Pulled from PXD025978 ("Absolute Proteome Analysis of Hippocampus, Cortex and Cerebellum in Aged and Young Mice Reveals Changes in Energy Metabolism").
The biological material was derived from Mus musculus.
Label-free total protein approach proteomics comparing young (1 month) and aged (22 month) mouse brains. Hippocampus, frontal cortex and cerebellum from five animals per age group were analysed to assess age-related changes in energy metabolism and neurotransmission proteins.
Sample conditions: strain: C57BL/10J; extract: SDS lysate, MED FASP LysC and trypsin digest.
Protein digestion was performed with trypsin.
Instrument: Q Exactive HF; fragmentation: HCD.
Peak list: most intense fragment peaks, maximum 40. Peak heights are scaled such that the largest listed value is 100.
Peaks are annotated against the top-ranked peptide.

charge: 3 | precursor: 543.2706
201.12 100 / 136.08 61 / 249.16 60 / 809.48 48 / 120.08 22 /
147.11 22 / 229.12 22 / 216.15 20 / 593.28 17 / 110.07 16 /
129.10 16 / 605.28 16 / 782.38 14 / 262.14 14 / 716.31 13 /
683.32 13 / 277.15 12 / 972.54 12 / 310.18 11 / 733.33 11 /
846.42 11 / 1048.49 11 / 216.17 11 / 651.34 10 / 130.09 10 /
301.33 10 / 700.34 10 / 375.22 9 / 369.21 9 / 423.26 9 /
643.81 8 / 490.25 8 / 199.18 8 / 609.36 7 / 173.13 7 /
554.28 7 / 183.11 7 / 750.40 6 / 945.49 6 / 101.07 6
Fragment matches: y1 +K = 147.11; y2 +D = 262.14; y3 +L = 375.22; y4 +D = 490.25; y5 +D = 605.28; y6 +Q = 733.33; y7 +I = 846.42; y8 +V = 945.49; y9 +C = 1048.49; y10++ +H = 593.28; y11++ +T = 643.81; y12++ +L = 700.34; b2 +DL = 229.12; b6 = 683.32; b7 +V = 782.38; y1-H2O = 129.10; y1-NH3 = 130.09; y6-NH3 = 716.31; a2 = 201.12; immonium Q = 101.07; immonium H = 110.07
Interpretation: DLLTHCVIQDDLDK 0.99
Molecular formula: C69H114N18O25S | Calculated mass: 1626.7923 Da | Share of listed intensity explained: 51% | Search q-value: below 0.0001 | Protein: Acyl-coenzyme A thioesterase 11 (Acot11, Q8VHQ9) | Position in protein: 195-208 | Protein's organism: Mus musculus | Measured neutral mass: 1626.790 Da | Stretches of unproven order: D1-L2